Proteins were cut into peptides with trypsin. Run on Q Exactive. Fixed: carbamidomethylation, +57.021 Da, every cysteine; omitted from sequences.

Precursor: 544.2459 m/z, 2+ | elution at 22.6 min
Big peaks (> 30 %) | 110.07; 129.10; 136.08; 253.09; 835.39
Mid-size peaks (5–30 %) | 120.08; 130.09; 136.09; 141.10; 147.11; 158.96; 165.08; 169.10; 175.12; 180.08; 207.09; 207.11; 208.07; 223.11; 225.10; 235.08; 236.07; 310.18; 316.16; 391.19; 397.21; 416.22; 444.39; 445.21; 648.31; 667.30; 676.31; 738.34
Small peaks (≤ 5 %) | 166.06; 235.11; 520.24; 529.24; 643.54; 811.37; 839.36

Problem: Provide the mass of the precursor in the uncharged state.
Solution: The m/z less the proton mass (1.00728), all multiplied by 2, is 1086.477 Da.

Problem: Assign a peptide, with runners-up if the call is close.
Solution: {"DHPAFESER": "very strong, 99%"}

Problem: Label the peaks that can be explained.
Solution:
175.12: y1
391.19: y3
520.24: y4
667.30: y5
738.34: y6
835.39: y7
253.09: b2
235.08: b2-H2O
225.10: a2
141.10: internal-PA-CO
169.10: internal-PA
316.16: internal-PAF
445.21: internal-PAFE
110.07: immonium H
120.08: immonium F

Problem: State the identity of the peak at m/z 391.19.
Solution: m/z 391.19 is identified as y3, representing the last 3 residues (SER), charge 1+.

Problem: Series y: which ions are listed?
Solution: y1, y3, y4, y5, y6 and y7.

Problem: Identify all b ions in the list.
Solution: b2.